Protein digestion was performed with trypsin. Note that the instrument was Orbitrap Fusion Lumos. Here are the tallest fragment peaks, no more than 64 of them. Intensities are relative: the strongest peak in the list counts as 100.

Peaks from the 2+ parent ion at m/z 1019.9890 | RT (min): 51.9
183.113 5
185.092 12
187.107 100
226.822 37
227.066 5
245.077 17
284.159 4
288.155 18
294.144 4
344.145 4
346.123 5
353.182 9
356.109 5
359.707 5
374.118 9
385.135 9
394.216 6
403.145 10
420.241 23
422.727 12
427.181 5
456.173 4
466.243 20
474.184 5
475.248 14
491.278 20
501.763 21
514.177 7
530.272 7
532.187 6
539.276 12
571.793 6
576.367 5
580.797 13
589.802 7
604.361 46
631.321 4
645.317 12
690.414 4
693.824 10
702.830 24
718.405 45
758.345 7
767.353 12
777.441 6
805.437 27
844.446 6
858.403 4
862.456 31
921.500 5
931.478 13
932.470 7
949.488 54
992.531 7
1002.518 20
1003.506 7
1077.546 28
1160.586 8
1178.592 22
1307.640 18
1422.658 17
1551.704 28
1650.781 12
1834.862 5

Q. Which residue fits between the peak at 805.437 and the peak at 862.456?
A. The peaks are 57.019 apart, matching glycine (G) with residue mass 57.021.

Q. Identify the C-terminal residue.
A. Alanine, symbol A.

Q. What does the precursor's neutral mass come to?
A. Evaluating 2 × (m/z − 1.00728) gives 2037.963 Da.

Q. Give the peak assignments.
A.
y2	187.107
int(ED-H2O)	227.066
int(ED)	245.077
y3	288.155
int(DEV)	344.145
int(TED)	346.123
int(EDE-H2O)	356.109
int(EDE)	374.118
int(GTED)	403.145
b1	420.241
b2	491.278
a3	576.367
b3	604.361
b4	718.405
a5	777.441
b5	805.437
b6-H2O	844.446
b6	862.456
a7	921.500
b7-H2O	931.478
b7-NH3	932.470
b7	949.488
b8-H2O	1002.518
b8-NH3	1003.506
b9	1077.546
b10-H2O	1160.586
b10	1178.592
b11	1307.640
b12	1422.658
b13	1551.704
b14	1650.781
b16-H2O	1834.862

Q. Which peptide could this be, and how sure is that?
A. (tmtpro)-DALNSGSAGTEDEVTTPA
Match confidence: 99%
Could also be: none

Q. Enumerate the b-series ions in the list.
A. b1, b2, b3, b4, b5, b6, b7, b9, b10, b11, b12, b13 and b14.

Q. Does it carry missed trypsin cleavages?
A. Zero.